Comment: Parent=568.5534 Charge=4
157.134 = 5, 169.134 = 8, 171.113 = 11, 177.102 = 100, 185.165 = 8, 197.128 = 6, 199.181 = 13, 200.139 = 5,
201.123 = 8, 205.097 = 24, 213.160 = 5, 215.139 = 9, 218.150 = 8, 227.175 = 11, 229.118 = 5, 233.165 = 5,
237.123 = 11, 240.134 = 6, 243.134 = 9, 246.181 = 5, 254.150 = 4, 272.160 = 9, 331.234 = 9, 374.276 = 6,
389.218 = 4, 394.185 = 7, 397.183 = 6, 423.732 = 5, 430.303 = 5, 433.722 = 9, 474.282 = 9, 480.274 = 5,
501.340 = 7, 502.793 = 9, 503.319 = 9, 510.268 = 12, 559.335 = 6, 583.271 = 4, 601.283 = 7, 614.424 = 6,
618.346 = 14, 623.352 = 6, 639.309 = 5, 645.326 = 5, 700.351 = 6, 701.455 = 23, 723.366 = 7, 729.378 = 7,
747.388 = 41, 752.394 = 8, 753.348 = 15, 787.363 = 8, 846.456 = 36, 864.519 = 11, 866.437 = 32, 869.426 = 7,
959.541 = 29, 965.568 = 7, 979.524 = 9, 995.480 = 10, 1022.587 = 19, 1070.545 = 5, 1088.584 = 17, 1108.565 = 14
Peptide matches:
1) GFITSHAIENIELVEDEKVK - 99%
Mods: none; Monoisotopic mass: 2270.1794 Da; Mass error: +2.2 ppm; Matched intensity: 48%; Bonds covered: 9 of 19; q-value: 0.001; Organism: Acetivibrio thermocellus; Observed mass: 2270.184 Da; Order not fixed by the main ion series: G1-F2, I3-I11, V19-K20
Peak annotations:
| m/z | ion |
|---|---|
| 177.102 | a2+ |
| 747.388 | y6+ |
| 846.456 | y7+ |
| 959.541 | y8+ |
| 205.097 | b2+ |
| 1088.584 | y9+ |
| 618.346 | y5+ |
| 503.319 | y4+ |
| 243.134 | IE internal |
| 215.139 | IT internal |
| 201.123 | VE-CO internal |
| 185.165 | LV-CO internal |
| 729.378 | y6-H2O+ |
| 374.276 | y3+ |
| 397.183 | TSHA internal |
| 197.128 | IT-H2O internal |
| 423.732 | y7++ |
| 246.181 | y2+ |
| 480.274 | y8++ |
| 229.118 | VE internal |
| 213.160 | LV internal |

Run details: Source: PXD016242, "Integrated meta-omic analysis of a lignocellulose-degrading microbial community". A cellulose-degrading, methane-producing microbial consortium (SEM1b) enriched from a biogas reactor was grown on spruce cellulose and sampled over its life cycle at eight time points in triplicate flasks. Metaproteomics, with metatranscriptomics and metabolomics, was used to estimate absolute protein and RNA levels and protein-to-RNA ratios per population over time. Sample conditions: organism: SEM1b microbial consortium (Ruminiclostridium thermocellum, Coprothermobacter proteolyticus, Methanothermobacter thermautotrophicus and others); material: cells from culture; medium: spruce cellulose medium; time: 23 h. The protein sample was treated with trypsin for digestion. For these measurements the instrument was Q Exactive and fragmentation was done by HCD.